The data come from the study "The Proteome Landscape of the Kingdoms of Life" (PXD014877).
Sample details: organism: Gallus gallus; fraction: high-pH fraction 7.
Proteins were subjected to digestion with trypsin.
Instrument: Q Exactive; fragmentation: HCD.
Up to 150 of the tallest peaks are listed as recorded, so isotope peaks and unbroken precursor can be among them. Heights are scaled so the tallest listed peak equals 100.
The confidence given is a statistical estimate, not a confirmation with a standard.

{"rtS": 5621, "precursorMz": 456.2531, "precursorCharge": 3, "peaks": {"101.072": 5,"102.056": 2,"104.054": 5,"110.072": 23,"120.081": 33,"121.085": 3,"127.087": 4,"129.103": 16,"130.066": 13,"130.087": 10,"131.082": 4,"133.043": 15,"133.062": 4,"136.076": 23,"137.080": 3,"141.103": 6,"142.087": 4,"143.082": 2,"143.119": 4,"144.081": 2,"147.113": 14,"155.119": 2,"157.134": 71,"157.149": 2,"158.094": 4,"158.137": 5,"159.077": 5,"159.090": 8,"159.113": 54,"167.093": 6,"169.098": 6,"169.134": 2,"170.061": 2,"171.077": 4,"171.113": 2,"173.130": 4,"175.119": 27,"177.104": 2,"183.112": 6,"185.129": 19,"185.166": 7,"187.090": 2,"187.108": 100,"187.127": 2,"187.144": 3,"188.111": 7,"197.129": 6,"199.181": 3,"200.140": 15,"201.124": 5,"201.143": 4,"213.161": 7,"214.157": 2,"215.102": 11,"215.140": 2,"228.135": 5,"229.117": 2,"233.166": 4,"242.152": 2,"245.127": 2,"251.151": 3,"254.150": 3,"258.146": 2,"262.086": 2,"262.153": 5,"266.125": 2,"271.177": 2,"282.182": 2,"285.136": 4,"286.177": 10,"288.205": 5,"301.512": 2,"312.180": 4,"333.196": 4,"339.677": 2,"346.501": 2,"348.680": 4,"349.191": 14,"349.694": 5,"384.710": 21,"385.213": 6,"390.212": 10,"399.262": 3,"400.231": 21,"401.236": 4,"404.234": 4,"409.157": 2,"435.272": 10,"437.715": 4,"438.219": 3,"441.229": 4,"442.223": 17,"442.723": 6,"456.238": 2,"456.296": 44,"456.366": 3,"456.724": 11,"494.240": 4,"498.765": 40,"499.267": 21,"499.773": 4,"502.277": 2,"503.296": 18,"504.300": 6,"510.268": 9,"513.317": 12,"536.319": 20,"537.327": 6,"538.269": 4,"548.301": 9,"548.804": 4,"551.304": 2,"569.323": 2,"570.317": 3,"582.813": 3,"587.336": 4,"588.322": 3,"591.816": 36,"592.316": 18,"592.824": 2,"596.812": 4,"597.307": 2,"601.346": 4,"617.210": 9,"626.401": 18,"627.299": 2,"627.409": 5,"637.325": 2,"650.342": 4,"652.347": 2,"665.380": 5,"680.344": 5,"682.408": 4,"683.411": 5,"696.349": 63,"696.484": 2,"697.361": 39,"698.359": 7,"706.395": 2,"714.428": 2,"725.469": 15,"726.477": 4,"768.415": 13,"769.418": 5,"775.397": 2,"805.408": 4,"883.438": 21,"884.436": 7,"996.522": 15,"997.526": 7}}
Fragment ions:
y1 +R: 175.119
y2 +S: 262.153
y3 +Q: 390.212
y4 +L: 503.296
y5 2+ +H[Carbamidomethyl]: 349.191
y6 +A: 768.415
y6 2+: 384.710
y7 +D: 883.438
y7 2+: 442.223
y8 +L: 996.522
y8 2+: 498.765
y9 2+ +V: 548.301
y10 2+ +S: 591.816
b2 +AL: 185.129
y1-NH3: 158.094
y2-NH3: 245.127
y5-NH3: 680.344
y10-H2O 2+: 582.813
b3-H2O: 254.150
a2: 157.134
int(LDAH[Carbamidomethyl]): 494.240
immonium Q: 101.072
immonium H: 110.072
a2 13C: 158.137
y5 2+ 13C: 349.694
y6 2+ 13C: 385.213
y7 2+ 13C: 442.723
y8 2+ 13C: 499.267
y8 2+ 13C2: 499.773
y4 13C: 504.300
y9 2+ 13C: 548.804
y10 2+ 13C: 592.316
y6 13C: 769.418
y7 13C: 884.436
y8 13C: 997.526
Candidate: ALSVLDAH[Carbamidomethyl]LQSR
Reliability: 0.90
Also possible: n/a
Mods: carbamidomethylation on H8
Molecular formula: C58H99N19O19
Error: +0.7 ppm
Intensity explained: 35%
Cleavages seen: 10 of 11
Observed mass: 1365.737 Da